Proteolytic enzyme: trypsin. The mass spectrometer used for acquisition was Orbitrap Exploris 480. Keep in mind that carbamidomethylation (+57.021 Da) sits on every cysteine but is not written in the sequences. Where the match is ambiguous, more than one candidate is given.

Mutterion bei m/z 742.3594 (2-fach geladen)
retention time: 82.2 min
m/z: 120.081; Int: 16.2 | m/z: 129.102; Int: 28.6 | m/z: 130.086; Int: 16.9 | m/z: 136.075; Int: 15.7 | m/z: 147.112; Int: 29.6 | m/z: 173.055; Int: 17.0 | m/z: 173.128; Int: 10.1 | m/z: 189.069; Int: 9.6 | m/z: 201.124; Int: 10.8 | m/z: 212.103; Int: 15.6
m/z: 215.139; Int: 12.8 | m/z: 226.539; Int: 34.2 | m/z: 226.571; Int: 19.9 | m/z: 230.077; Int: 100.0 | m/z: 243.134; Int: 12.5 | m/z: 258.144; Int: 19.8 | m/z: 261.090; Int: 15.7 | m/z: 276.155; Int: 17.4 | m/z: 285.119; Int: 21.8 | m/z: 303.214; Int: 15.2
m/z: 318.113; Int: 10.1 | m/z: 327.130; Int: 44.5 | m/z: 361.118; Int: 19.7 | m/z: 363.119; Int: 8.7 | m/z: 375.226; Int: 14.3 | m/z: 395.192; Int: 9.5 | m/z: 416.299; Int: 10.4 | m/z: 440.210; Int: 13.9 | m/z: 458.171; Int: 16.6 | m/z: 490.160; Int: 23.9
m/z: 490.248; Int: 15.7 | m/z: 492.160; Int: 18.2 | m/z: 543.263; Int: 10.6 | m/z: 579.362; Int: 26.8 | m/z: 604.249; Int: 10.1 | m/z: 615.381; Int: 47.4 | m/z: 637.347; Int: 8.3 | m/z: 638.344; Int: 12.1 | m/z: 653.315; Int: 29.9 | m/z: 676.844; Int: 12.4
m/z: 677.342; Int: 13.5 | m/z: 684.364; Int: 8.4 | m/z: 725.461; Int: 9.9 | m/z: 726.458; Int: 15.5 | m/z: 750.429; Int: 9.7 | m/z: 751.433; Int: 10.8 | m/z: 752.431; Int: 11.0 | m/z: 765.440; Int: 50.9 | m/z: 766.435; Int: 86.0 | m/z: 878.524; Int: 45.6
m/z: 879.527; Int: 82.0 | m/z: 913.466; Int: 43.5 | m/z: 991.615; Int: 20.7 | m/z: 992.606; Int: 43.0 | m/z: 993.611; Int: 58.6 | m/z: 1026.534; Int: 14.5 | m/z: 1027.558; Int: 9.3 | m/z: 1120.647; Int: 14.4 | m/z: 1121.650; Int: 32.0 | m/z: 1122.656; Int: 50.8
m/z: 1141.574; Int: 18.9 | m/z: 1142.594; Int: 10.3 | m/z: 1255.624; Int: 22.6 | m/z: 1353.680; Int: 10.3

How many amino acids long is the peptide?
Peptide length = 12 residues.

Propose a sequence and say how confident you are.
MPNDLFLYDVEK, 99%

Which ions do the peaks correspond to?
120.081 Imm-F, 129.102 y1-H2O, 130.086 y1-NH3, 136.075 Imm-Y, 147.112 y1, 258.144 y2-H2O, 276.155 y2, 327.130 PND internal, 375.226 y3, 458.171 b4, 490.248 y4, 653.315 y5, 676.844 y11^2, 677.342 y11^2 iso1, 913.466 y7, 1026.534 y8, 1141.574 y9, 1255.624 y10